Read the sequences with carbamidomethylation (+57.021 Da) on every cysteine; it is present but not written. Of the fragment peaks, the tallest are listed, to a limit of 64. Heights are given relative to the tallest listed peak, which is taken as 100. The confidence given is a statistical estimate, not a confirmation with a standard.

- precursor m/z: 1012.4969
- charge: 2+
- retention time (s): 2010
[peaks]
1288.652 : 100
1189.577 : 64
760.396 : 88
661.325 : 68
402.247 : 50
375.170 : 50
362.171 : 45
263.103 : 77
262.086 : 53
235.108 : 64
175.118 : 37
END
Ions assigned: {"1288.652": "y12", "760.396": "y7", "263.103": "b2", "661.325": "y6", "235.108": "a2", "1189.577": "y11", "262.086": "int M[Oxidation]N", "402.247": "y3", "375.170": "int M[Oxidation]NI", "362.171": "b3", "175.118": "y1"}
Sequence: DFVM[Oxidation]NIVNSLDVGSDNIR 90%
Elemental formula: C85H138N24O31S
Theoretical neutral mass: 2022.9681 Da
Matched intensity: 100%
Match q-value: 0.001
Taxon: Equus caballus
Stretches of unproven order: D1-F2, M4-I6, N8-D11, G13-D15, N16-I17

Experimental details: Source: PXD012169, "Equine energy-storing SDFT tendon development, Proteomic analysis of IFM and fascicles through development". Origin (species): Equus caballus. Sample details: material: superficial digital flexor tendon interfascicular matrix; time: 1-2 years. Proteins were subjected to digestion with trypsin. The mass spectrometer was Q Exactive.